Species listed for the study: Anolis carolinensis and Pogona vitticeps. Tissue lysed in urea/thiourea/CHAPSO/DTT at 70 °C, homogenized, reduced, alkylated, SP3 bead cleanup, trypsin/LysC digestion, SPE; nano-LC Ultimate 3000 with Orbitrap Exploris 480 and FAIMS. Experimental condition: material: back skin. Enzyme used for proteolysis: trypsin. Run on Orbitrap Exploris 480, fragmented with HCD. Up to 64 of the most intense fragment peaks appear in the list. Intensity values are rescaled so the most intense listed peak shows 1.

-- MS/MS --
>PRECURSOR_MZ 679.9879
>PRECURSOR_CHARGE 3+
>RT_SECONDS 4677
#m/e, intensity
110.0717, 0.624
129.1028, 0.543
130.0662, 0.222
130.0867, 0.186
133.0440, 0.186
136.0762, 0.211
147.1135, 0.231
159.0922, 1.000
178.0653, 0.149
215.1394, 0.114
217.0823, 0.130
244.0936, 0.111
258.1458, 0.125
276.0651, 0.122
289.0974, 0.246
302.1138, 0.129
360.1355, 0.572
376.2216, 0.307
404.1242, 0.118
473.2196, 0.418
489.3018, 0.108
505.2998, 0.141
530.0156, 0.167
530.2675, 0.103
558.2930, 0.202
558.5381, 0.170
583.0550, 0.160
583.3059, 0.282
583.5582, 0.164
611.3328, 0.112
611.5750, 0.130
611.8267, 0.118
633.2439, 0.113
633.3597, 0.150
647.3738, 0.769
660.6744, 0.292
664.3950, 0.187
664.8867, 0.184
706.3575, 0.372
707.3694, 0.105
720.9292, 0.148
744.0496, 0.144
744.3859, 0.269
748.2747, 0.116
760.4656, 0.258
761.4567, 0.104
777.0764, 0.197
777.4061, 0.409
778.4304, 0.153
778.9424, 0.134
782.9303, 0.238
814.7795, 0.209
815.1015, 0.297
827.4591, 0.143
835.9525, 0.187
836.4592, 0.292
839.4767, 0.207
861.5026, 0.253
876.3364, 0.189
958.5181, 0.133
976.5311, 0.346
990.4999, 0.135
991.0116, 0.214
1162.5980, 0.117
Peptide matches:
- C(cam)QAIC(cam)DQWDTLGTLTQK [near certain, 99%]
Chemical formula: C85H136N24O30S2; Monoisotopic mass: 2036.9296 Da; Error: +6.0 ppm; Cleavages seen: 13 of 16; Precursor neutral mass: 2036.942 Da; Order not fixed by the main ion series: C1-Q2, G12-T13, T15-Q16
Peak assignments:
159.0922	immonium W
647.3738	y(6)
360.1355	b(3)
129.1028	y(1)-18
473.2196	b(4)
976.5311	y(9)
376.2216	y(3)
760.4656	y(7)
861.5026	y(8)
289.0974	b(2)
147.1135	y(1)
876.3364	b(7)
133.0440	a(1)
130.0867	y(1)-17
958.5181	y(9)-18
258.1458	y(2)-17
404.1242	internal C(cam)DQ
1162.5980	y(10)
748.2747	b(6)
633.2439	b(5)
489.3018	y(4)